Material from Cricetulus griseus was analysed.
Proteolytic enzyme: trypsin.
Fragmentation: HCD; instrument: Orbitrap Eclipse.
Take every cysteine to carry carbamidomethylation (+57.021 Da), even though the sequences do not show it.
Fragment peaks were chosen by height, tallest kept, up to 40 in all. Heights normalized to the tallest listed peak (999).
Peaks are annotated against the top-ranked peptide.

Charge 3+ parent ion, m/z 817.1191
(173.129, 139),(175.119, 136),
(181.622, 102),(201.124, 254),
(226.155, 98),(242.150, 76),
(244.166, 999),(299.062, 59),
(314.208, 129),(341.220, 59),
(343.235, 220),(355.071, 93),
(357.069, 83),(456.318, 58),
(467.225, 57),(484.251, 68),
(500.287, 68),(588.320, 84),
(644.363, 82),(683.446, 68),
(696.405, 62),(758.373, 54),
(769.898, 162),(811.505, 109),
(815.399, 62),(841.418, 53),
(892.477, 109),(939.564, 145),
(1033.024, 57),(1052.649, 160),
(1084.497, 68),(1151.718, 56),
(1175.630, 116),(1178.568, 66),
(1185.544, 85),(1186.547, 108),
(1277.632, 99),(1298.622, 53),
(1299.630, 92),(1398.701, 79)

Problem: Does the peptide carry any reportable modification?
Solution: Negative.

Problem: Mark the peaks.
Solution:
173.129 a(2)
201.124 b(2)
226.155 y(2)-H2O
242.150 internal IQ
244.166 y(2)
314.208 b(3)
341.220 internal VIQ
343.235 y(3)
456.318 y(4)
484.251 internal IQQN
500.287 b(4)
683.446 y(6)
758.373 b(6)
811.505 y(7)
815.399 b(7)
939.564 y(8)
1052.649 y(9)
1151.718 y(10)
1185.544 b(11)
1186.547 b(11) iso1
1298.622 b(12)

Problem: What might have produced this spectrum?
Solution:
  TVIWEEGPSGELVIQQNLLVPK 99%

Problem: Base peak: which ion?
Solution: At m/z 244.166 the ion is y(2), which denotes the last 2 residues (PK), charge 1+.

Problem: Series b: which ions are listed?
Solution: b2, b3, b4, b6, b7, b11 and b12.

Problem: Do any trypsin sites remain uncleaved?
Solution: No site was missed.